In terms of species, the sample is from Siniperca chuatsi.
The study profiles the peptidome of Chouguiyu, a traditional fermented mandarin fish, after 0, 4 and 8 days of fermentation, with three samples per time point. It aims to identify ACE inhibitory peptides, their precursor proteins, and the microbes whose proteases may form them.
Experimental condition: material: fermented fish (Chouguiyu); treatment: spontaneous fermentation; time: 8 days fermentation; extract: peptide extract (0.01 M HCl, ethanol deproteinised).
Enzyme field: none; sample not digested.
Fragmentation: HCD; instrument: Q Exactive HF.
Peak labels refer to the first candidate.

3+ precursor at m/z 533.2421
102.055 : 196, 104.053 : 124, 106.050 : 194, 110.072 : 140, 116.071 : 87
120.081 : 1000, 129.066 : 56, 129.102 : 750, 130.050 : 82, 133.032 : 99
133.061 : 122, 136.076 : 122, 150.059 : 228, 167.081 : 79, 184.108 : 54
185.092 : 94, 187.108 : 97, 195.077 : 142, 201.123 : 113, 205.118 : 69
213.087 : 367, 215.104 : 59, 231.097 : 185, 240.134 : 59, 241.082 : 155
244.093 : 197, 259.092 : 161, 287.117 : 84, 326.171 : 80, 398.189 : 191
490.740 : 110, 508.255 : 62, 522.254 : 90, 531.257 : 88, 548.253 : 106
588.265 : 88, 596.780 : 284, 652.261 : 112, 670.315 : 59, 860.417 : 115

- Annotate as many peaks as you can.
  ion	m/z
imm F	120.081
int PD	213.087
y_10 2+	596.780
y_1	150.059
a_1	102.055
y_10 3+	398.189
a_2	231.097
b_2	259.092
b_2-H2O	241.082
imm H	110.072
imm M	104.053
int LS	201.123
y_5	652.261
y_8 2+	490.740
y_9 2+	548.253
int PD-CO	185.092
y_10-NH3 2+	588.265
y_2	287.117
int PDL	326.171
y_11 2+	670.315

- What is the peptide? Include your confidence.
  EEFPDLSKHNNHM (confident)